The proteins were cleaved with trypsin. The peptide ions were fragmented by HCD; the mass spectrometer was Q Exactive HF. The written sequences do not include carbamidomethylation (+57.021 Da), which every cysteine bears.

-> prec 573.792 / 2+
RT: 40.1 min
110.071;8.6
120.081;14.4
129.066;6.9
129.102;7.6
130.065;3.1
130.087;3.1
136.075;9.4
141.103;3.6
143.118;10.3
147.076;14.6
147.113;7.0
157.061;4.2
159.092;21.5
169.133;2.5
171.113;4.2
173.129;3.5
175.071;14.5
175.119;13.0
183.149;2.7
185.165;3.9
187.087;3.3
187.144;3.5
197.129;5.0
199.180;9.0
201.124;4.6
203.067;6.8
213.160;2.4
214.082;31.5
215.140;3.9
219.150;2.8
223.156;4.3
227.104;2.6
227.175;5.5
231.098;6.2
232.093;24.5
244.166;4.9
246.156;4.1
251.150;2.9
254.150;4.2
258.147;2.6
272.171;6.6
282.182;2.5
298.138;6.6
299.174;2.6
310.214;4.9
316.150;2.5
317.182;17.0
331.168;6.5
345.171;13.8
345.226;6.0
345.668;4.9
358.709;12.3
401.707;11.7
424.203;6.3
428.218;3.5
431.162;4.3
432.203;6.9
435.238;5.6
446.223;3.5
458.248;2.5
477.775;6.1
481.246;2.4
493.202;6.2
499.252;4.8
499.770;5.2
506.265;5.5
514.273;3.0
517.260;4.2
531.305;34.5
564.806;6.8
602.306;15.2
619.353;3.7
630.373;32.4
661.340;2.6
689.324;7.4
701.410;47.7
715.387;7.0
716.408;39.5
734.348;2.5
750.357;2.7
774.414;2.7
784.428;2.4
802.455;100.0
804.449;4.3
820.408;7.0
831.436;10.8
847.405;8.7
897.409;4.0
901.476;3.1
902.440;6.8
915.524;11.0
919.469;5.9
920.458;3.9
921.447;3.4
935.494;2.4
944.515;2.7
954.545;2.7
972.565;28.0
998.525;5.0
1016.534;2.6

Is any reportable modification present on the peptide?
No, none to report.

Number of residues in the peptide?
The peptide has 10 residues.

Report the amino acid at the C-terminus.
The residue is arginine (R).

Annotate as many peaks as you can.
175.119 [y(1) +R] | 272.171 [y(2) +P] | 435.238 [y(3) +Y] | 619.353 [y(5) +LA] | 716.408 [y(6) +P] | 358.709 [y(6)++] | 831.436 [y(7) +D] | 944.515 [y(8) +L] | 203.067 [b(2) +DS] | 316.150 [b(3) +L] | 298.138 [b(3)-H2O] | 175.071 [a(2)] | 136.075 [Imm-Y]

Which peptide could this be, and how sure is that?
DSLDPLAYPR (99%)
Probable second peptide in the scan: SSGLTAVWVAR/2 at m/z 573.82, with 232.093 [b(3)] | 246.156 [y(2)] | 345.226 [y(3)] | 446.223 [b(5)] | 517.260 [b(6)] | 531.305 [y(4)] | 630.373 [y(5)] | 701.410 [y(6)] | 802.455 [y(7)] | 901.476 [b(9)] | 972.565 [y(9)]